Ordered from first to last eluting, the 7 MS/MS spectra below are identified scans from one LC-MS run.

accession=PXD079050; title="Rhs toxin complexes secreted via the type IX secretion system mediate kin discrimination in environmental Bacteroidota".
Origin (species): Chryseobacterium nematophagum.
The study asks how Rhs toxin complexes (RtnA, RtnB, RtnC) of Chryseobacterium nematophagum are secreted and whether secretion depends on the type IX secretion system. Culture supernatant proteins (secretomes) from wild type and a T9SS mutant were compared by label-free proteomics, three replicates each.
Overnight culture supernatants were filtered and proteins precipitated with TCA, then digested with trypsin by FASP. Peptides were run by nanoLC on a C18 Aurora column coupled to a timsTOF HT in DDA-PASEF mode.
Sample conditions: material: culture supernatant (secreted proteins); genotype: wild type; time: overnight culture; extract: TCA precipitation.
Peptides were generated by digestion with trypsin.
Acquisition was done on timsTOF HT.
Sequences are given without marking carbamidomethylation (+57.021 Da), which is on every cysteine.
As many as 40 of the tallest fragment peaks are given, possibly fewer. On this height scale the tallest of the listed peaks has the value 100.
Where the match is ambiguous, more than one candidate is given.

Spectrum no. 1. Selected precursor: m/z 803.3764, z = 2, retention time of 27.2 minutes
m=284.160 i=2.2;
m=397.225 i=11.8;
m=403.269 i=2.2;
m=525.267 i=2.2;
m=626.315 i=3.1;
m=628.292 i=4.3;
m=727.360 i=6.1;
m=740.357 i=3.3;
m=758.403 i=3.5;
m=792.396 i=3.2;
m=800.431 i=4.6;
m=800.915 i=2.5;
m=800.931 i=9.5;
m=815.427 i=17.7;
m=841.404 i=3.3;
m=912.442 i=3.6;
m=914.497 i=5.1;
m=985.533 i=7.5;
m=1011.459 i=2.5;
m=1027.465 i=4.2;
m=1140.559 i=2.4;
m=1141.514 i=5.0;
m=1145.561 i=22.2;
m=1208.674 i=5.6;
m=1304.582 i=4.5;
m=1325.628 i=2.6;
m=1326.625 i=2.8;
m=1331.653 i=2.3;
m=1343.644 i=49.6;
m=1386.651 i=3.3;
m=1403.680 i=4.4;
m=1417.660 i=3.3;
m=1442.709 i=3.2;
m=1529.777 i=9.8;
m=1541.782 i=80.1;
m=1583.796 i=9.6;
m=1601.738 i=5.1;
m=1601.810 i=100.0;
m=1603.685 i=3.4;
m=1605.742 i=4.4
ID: TSIYNDATNTTNYK, very likely
PTMs: none | Monoisotopic mass: 1604.7318 Da | Error: +4.0 ppm
Fragment matches: 284.160: b3-H2O, 525.267: y4, 626.315: y5, 740.357: y6, 841.404: y7, 912.442: y8, 1027.465: y9, 1141.514: y10, 1304.582: y11, 1417.660: y12, 1605.742: prec

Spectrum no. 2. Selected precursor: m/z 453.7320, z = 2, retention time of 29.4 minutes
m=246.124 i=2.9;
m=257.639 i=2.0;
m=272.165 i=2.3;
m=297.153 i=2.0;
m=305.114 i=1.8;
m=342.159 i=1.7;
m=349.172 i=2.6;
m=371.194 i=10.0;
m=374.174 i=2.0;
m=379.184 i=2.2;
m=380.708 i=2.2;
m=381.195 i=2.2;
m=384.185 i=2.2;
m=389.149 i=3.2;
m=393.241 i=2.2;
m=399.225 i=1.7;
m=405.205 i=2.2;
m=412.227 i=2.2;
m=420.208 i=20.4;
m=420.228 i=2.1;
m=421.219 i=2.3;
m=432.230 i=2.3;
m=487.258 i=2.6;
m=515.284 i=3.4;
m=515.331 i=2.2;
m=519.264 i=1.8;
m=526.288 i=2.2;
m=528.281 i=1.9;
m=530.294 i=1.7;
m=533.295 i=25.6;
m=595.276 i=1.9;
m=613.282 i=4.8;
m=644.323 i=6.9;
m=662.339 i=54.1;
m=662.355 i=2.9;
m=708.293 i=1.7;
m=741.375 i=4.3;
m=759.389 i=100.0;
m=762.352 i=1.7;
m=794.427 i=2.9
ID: FPELASDK, near certain
PTMs: none | Monoisotopic mass: 905.4494 Da | Error: -0.0 ppm
Fragment matches: 349.172: y3, 371.194: y7-H2O++, 374.174: b3, 420.208: y4, 487.258: b4, 515.284: y5-H2O, 533.295: y5, 613.282: int. PELASD, 644.323: y6-H2O, 662.339: y6, 741.375: y7-H2O, 759.389: y7

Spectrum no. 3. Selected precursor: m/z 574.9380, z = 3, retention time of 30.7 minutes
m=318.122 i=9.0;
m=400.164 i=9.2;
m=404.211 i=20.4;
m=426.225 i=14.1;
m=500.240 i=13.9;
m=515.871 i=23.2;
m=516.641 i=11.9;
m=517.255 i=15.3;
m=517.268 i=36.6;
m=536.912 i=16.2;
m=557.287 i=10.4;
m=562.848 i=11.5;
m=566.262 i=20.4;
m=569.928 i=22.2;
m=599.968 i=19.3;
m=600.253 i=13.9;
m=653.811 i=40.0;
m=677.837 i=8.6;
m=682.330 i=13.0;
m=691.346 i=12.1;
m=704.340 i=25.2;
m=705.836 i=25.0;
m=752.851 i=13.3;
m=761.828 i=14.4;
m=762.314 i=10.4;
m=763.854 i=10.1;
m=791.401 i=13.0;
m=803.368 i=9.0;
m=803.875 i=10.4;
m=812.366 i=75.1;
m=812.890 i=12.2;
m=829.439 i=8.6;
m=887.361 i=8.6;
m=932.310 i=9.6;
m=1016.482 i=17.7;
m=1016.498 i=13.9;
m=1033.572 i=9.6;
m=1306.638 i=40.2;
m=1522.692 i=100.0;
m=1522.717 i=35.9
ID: VTDTCIPEEEAFRR, very likely
PTMs: only the fixed ones | Monoisotopic mass: 1721.8043 Da | Error: -7.0 ppm
Fragment matches: 404.211: y6++, 517.255: y8++, 653.811: y10++, 704.340: y11++, 752.851: y12-H2O++, 803.368: y13-H2O++, 803.875: y13-NH3++, 812.366: y13++, 1016.482: y8-NH3, 1306.638: y10, 1522.692: y12

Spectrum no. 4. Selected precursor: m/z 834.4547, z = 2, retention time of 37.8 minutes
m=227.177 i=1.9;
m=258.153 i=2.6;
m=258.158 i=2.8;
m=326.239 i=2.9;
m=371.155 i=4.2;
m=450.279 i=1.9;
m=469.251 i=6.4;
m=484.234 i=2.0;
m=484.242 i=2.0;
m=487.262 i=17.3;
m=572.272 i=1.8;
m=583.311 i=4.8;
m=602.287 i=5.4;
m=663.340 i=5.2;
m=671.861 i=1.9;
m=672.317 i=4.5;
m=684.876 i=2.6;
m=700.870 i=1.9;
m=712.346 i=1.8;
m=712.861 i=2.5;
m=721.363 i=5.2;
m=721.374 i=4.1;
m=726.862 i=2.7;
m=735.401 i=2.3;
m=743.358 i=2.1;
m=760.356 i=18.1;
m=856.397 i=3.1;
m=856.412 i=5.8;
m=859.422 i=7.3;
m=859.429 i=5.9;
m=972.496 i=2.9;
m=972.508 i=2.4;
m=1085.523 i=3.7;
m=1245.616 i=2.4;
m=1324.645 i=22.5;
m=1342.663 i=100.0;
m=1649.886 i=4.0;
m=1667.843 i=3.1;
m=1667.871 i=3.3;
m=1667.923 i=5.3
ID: LLVPGSELVGTDPNTR, near certain
PTMs: none | Monoisotopic mass: 1666.8890 Da | Error: +3.5 ppm
Fragment matches: 227.177: b2, 258.158: y2-H2O, 326.239: b3, 371.155: int. PGSE, 469.251: y4-H2O, 484.242: int. PGSEL, 487.262: y4, 583.311: int. PGSELV, 602.287: y5, 712.861: y14-NH3++, 721.363: y14++, 760.356: y7, 859.429: y8, 972.508: y9, 1245.616: y12, 1324.645: y13-H2O, 1342.663: y13

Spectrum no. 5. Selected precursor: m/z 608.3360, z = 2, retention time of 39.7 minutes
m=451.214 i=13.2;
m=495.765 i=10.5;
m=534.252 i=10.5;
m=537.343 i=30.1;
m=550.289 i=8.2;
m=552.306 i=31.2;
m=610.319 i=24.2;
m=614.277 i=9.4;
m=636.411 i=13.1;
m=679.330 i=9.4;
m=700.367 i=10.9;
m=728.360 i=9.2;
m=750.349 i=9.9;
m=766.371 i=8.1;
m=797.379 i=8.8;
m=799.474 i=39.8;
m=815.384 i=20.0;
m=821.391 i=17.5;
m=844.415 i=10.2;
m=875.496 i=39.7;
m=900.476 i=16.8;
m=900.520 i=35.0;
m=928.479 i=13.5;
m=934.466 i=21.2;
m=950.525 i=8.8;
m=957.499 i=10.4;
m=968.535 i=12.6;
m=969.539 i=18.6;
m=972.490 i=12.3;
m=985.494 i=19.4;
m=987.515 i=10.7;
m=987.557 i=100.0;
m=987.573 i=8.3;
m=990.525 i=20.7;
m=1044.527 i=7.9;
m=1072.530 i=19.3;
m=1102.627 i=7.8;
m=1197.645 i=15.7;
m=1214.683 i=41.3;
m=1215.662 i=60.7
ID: DLSTYVVYKK, near certain
PTMs: none | Monoisotopic mass: 1214.6547 Da | Error: +2.3 ppm
Fragment matches: 537.343: y4, 636.411: y5, 679.330: b6, 799.474: y6, 900.520: y7, 969.539: y8-H2O, 987.557: y8, 1215.662: prec

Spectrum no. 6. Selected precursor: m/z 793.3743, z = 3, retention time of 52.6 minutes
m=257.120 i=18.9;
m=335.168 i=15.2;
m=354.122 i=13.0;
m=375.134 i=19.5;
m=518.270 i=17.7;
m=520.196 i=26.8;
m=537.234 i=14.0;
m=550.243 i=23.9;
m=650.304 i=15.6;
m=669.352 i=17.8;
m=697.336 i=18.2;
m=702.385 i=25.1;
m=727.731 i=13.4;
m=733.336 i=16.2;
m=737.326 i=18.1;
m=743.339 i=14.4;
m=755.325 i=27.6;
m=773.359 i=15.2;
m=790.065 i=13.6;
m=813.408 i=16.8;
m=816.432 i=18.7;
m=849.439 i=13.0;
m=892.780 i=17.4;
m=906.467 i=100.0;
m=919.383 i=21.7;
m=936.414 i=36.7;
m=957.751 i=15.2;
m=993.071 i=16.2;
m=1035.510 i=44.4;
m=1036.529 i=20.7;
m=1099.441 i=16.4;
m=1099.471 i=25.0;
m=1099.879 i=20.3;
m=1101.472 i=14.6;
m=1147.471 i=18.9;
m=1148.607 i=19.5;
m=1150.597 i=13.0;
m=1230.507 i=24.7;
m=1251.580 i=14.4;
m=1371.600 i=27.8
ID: TDAAAQQSYYMIEGFNEALQK, very likely
PTMs: none | Monoisotopic mass: 2377.0896 Da | Error: +4.8 ppm
Fragment matches: 537.234: int. YMIE, 702.385: y6, 755.325: b8-H2O, 849.439: y7, 906.467: y8, 919.383: b9-NH3, 936.414: b9, 1035.510: y9, 1099.471: b10, 1148.607: y10, 1230.507: b11

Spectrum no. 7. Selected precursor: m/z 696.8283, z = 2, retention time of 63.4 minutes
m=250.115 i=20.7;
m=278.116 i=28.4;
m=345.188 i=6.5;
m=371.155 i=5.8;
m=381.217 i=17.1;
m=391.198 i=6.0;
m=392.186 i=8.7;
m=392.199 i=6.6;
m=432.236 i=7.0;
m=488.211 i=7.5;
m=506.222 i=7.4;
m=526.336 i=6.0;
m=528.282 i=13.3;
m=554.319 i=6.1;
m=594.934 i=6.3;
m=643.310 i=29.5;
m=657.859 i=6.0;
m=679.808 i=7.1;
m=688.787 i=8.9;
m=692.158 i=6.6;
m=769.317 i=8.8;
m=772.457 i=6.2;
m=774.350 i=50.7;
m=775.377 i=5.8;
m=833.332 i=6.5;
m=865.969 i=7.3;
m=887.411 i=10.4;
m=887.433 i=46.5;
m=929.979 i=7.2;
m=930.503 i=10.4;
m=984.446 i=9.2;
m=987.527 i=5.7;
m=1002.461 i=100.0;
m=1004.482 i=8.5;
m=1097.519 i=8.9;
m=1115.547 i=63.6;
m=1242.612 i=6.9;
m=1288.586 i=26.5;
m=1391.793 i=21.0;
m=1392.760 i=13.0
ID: NYIDLMDFFSK, near certain
PTMs: none | Monoisotopic mass: 1391.6431 Da | Error: -0.8 ppm
Fragment matches: 278.116: b2, 381.217: y3, 391.198: b3, 488.211: b4-H2O, 506.222: b4, 528.282: y4, 643.310: y5, 774.350: y6, 887.433: y7, 984.446: y8-H2O, 1002.461: y8, 1115.547: y9